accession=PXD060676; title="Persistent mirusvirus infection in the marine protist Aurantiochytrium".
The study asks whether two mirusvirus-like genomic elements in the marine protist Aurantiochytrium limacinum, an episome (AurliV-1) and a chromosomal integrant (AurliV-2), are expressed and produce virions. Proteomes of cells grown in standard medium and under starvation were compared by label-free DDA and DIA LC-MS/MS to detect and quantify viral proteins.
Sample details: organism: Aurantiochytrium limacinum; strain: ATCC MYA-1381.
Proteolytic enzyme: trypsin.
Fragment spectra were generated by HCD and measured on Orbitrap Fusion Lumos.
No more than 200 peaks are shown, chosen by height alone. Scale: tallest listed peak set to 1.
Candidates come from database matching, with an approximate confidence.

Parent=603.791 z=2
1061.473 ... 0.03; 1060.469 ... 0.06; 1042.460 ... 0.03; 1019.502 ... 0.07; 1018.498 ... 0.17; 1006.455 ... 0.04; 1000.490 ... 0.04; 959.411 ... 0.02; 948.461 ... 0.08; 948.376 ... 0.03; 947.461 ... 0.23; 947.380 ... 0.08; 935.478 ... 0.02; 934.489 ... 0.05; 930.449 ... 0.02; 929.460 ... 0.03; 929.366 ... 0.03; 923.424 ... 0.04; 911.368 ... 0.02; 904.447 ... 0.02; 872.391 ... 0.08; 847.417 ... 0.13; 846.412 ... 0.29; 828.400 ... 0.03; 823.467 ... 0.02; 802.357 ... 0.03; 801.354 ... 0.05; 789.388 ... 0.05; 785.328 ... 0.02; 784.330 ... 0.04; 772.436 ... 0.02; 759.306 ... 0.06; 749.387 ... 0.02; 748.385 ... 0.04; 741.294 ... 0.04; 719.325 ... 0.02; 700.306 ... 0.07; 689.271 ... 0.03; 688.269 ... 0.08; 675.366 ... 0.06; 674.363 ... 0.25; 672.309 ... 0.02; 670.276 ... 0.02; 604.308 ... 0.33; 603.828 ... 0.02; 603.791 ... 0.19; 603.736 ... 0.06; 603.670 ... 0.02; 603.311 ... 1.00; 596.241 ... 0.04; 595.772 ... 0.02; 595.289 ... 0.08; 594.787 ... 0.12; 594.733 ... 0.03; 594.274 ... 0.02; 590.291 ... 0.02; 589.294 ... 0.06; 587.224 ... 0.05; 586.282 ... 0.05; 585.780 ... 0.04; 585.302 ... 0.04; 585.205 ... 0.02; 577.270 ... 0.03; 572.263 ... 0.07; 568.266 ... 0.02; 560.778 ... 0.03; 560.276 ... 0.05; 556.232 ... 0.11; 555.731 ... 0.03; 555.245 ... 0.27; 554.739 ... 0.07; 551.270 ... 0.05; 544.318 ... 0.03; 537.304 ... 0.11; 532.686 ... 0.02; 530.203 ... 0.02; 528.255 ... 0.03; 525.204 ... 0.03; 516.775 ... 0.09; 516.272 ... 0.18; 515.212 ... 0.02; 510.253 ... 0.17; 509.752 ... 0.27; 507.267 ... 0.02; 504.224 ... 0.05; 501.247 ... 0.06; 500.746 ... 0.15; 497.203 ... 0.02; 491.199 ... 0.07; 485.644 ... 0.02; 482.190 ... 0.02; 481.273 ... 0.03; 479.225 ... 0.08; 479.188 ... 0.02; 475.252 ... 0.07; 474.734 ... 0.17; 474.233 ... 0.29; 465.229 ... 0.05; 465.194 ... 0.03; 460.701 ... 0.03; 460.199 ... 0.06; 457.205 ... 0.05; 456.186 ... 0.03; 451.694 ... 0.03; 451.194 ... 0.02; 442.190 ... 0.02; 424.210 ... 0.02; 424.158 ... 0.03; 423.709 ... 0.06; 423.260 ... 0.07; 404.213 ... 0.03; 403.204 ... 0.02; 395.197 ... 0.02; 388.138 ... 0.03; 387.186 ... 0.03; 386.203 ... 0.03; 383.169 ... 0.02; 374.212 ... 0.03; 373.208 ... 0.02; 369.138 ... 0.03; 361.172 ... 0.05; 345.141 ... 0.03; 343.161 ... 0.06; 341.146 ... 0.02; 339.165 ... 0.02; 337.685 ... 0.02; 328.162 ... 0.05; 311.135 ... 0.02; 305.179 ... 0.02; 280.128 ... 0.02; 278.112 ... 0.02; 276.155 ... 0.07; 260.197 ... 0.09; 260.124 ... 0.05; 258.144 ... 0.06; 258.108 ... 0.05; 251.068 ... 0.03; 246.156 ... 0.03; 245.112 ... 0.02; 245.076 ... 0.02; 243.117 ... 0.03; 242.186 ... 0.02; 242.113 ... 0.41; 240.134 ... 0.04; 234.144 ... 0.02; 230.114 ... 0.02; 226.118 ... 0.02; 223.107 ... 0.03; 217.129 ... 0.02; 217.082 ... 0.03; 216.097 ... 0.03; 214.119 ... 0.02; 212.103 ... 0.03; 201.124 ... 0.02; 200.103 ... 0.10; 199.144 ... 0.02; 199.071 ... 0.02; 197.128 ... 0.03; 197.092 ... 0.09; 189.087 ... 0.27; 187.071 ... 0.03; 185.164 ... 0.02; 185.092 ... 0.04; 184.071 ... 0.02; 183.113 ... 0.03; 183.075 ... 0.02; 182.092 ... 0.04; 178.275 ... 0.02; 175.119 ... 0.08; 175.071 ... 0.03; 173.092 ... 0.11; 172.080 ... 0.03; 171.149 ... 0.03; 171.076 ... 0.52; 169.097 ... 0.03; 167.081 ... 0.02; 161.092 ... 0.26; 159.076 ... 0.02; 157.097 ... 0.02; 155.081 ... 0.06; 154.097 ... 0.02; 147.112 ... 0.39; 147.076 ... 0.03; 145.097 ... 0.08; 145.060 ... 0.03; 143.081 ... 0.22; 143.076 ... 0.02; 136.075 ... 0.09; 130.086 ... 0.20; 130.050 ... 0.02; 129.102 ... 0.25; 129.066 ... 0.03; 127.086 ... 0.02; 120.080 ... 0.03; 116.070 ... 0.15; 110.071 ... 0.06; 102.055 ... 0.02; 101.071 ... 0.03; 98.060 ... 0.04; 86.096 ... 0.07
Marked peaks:
- L/I immonium, 86.10
- H immonium, 110.07
- y1-18, 129.10
- y1-17, 130.09
- Y immonium, 136.08
- int. TA-28, 145.10
- y1, 147.11
- int. TA-18, 155.08
- int. TG, 159.08
- a2, 161.09
- b2-18, 171.08
- b2-18 M+1, 172.08
- int. TA, 173.09
- b2, 189.09
- int. ATG-18, 212.10
- int. ATG, 230.11
- b3-18, 242.11
- y2-18, 242.19
- b3-18 M+1, 243.12
- b3, 260.12
- y2, 260.20
- int. NY, 278.11
- y5^2, 337.69
- b4-18, 343.16
- int. ATGD, 345.14
- b4, 361.17
- y6^2, 395.20
- y3, 423.26
- y7^2, 423.71
- int. GDHN, 424.16
- y7^2 M+1, 424.21
- b9-18^2, 465.19
- y8-18^2, 465.23
- y8^2, 474.23
- y8^2 M+1, 474.73
- y9-18^2, 500.75
- y9-18^2 M+1, 501.25
- y9^2, 509.75
- y9^2 M+1, 510.25
- b6-18, 515.21
- int. HNYI, 528.26
- int. DHNY, 530.20
- y4, 537.30
- y10-18^2, 551.27
- y10^2, 560.28
- y10^2 M+1, 560.78
- precursor-18^2, 594.79
- precursor-18^2 M+1, 595.29
- precursor^2, 603.79
- b7, 670.28
- y5, 674.36
- y5 M+1, 675.37
- b8, 784.33
- b8 M+1, 785.33
- y6, 789.39
- y7-18, 828.40
- y7, 846.41
- y7 M+1, 847.42
- b9, 947.38
- y8, 947.46
- b9 M+1, 948.38
- y8 M+1, 948.46
- y9-18, 1000.49
- y9, 1018.50
- y9 M+1, 1019.50
- b10-18, 1042.46
- b10, 1060.47
- b10 M+1, 1061.47
Top candidate: STATGDHNYIK
Confidence: almost certain
PTMs: none
Molecular formula: C51H79N15O19
Calculated mass: 1205.5677 Da
Matched intensity: 52%
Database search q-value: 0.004